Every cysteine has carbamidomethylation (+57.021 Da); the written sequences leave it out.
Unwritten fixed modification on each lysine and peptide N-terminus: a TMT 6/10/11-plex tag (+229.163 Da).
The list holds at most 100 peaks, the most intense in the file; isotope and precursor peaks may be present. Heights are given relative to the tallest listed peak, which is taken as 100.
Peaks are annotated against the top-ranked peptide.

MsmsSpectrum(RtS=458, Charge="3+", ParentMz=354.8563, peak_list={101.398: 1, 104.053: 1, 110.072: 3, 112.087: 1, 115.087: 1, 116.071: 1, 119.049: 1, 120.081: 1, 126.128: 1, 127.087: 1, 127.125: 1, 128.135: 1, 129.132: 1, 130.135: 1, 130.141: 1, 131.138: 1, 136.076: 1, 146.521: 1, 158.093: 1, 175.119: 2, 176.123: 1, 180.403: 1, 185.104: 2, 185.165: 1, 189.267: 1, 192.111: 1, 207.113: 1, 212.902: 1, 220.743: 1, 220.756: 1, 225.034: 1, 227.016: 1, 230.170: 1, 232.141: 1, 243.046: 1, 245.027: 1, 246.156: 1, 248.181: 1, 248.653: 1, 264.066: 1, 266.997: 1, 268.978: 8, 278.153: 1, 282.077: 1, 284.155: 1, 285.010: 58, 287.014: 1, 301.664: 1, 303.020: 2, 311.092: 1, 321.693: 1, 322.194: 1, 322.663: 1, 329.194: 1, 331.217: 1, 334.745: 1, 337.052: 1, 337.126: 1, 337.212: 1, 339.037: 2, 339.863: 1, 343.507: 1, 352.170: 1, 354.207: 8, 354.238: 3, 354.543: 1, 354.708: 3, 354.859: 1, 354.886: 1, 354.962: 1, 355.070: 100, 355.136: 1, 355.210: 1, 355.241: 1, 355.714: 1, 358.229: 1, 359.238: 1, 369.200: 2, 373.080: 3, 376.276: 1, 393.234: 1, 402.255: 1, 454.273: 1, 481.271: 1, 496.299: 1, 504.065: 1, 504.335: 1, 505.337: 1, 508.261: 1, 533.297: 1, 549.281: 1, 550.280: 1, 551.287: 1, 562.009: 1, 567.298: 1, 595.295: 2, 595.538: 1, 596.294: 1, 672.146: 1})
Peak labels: y(1) +R 175.119; y(2) +G 232.141; y(3) +H 369.200; y(3)++ 185.104; y(5)++ +SV 278.153; b(1) +Y 393.234; b(2) +D 508.261; b(3) +S 595.295; y(1)-NH3 158.093; y(3)-NH3 352.170; a(3) 567.298; precursor+++ 354.859; Imm-H 110.072; Imm-R-NH3 112.087; Imm-Y 136.076; whole tag 230.170; tag reporter 126.128; tag reporter 127.125; tag reporter 128.135; tag reporter 129.132; tag reporter 130.135; tag reporter 130.141; tag reporter 131.138; y(1) M+1 176.123; b(3) M+1 596.294
Possible peptides:
- YDSVHGR [0.98]
PTMs: only the fixed ones
Calculated mass: 1061.5457 Da
Share of listed intensity explained: 11%
Backbone bonds with an ion: 6 of 6
Source protein: Glyceraldehyde-3-phosphate dehydrogenase (gap, A0A6P1ZG86)
Protein's organism: Oceanidesulfovibrio marinus

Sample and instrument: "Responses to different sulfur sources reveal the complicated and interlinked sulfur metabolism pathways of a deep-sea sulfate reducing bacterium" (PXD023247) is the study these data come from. The sample was prepared from Oceanidesulfovibrio marinus. Conditions of this sample: run type: fraction series; strain: CS1; material: cells. Digestion: trypsin. Spectra from Q Exactive Plus, fragmentation method HCD.